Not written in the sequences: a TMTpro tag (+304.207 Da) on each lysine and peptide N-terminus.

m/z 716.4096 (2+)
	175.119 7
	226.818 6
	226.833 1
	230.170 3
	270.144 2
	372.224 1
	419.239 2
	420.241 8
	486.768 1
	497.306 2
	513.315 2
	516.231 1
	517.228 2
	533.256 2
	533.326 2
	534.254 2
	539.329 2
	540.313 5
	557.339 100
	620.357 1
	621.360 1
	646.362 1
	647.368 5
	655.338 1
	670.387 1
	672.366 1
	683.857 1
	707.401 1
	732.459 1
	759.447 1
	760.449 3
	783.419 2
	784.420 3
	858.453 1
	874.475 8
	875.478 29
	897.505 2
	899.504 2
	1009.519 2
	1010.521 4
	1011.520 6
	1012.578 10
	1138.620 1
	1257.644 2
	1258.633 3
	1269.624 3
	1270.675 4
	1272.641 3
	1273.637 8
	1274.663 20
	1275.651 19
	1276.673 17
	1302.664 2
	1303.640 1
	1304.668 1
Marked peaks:
175.12 y1
557.34 y5
672.37 y6
1012.58 y9
420.24 b1
533.33 b2
647.37 b3
760.45 b4
875.48 b5
372.22 y3-NH3
539.33 y5-H2O
540.31 y5-NH3
655.34 y6-NH3
858.45 b5-NH3
732.46 a4
707.40 precursor-H2O++
270.14 internal-PAT
Leading candidate: DLNIDPATLR (prob. 99%)
Elemental formula: C56[13C]7H107N15[15N]2O20 | Calculated mass: 1430.8054 Da | Share of listed intensity explained: 56% | Precursor neutral mass: 1430.805 Da | Order taken from the database: P6-L9

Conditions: The protease used was trypsin. The mass spectrometer used for acquisition was Orbitrap Fusion Lumos.